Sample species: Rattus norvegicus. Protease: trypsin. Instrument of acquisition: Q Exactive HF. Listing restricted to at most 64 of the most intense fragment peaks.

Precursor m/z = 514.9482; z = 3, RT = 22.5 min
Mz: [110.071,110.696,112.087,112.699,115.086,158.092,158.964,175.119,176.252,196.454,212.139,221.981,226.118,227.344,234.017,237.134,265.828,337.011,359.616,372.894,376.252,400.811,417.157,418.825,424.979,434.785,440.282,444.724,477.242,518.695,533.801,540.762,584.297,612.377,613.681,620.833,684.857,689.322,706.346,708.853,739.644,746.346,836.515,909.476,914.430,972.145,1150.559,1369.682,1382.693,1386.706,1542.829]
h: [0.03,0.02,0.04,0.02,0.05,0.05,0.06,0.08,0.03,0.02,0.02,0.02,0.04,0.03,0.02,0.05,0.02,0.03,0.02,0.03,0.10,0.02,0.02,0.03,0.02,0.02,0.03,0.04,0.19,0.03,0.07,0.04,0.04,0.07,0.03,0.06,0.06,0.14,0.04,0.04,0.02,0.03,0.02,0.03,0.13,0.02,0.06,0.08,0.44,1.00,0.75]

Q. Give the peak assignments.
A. y(1)+ +R 175.119; y(5)+ 477.242; y(7)+ +PD 689.322; y(9)+ +PQ 914.430; y(11)++ +PR 584.297; b(1)+ +(tmtpro)-A 376.252; b(7)++ 533.801; b(9)++ +SS 620.833; b(11)++ +AG 684.857; y(1)-NH3+ 158.092; y(11)-NH3+ 1150.559; b(3)-NH3+ 612.377; parent+ 1542.829; imm(R-NH3) 112.087

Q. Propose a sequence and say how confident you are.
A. (tmtpro)-APRPQPDSSAGR 0.99

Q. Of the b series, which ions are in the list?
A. b1, b7, b9 and b11.

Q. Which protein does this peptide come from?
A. Wolframin ER transmembrane glycoprotein (Wfs1, E9PT53), residues 96 to 107.

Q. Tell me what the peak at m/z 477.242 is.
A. That peak, m/z 477.242, is y(5)+: the last 5 residues (SSAGR), charge 1+.

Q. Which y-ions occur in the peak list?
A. y1, y5, y7, y9 and y11.